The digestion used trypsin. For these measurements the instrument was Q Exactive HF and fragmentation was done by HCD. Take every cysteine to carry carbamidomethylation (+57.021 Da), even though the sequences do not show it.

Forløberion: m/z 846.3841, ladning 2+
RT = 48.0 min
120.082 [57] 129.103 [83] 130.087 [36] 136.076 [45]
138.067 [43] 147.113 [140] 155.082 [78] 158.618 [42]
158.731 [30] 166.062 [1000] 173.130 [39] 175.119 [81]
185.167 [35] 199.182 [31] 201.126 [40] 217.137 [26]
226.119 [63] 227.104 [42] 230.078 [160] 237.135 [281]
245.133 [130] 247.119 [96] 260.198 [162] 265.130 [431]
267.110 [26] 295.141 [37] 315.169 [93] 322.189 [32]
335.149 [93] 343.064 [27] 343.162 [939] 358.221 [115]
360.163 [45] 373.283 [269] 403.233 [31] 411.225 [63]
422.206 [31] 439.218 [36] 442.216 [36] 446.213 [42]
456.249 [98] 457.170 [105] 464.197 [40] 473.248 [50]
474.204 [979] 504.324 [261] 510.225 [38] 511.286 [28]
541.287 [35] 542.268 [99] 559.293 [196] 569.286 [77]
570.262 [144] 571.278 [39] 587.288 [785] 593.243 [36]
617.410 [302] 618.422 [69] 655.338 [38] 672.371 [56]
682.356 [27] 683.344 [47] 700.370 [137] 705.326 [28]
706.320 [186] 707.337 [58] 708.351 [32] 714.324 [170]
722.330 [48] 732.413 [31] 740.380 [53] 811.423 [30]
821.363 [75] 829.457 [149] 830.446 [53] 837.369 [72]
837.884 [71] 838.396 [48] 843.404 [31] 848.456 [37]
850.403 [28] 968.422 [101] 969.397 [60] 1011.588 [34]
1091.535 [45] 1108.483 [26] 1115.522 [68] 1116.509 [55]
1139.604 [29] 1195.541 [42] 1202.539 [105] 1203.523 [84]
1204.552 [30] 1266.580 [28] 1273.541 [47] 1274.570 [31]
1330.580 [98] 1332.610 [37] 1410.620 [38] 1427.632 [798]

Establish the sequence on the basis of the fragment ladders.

With a charge of 2+, the precursor at m/z 846.3841 amounts to 1690.754 Da as a neutral molecule.

y series, read from the C-terminus, beginning at water plus a proton (19.018):
y1 175.119: +156.101 = R
y2 335.149: +160.030 = C(+57.02)
y3 464.197: +129.048 = E
y4 593.243: +129.046 = E
y5 706.320: +113.077 = L/I
y7 968.422: +262.102 = a mass that would fit D + F
y 1273.541: +305.119 = a stretch that the mass alone does not identify
y 1330.580: +57.039 = G
y 1427.632: +97.052 = P
The last y ion falls 264.13 short of MH+, which corresponds to a mass that would fit T + Y

Beginning at a proton (1.007), read the b ions from the N-terminus:
b1 166.062: +165.055 = H with the terminal +27.99
b2 265.130: +99.068 = V

Partial sequence: [Formyl]-HVPG[305.119 Da][262.102 Da]LEECR. Each L may be isoleucine.

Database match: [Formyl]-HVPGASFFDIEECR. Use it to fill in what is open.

305.119 = ASF (calculated 305.138)
262.102 = FD (calculated 262.095)
The peptide's calculated mass is 1690.741 Da.

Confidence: strong
Peak assignments: 120.082 Imm-F, 138.067 a(1)+, 166.062 b(1)+, 175.119 y(1)+, 226.119 int PGA, 237.135 a(2)+, 247.119 b(2)-H2O+, 265.130 b(2)+, 335.149 y(2)+, 464.197 y(3)+, 593.243 y(4)+, 706.320 y(5)+, 714.324 y(12)++, 837.369 p-H2O++, 968.422 y(7)+, 1273.541 y(10)+, 1330.580 y(11)+, 1410.620 y(12)-NH3+, 1427.632 y(12)+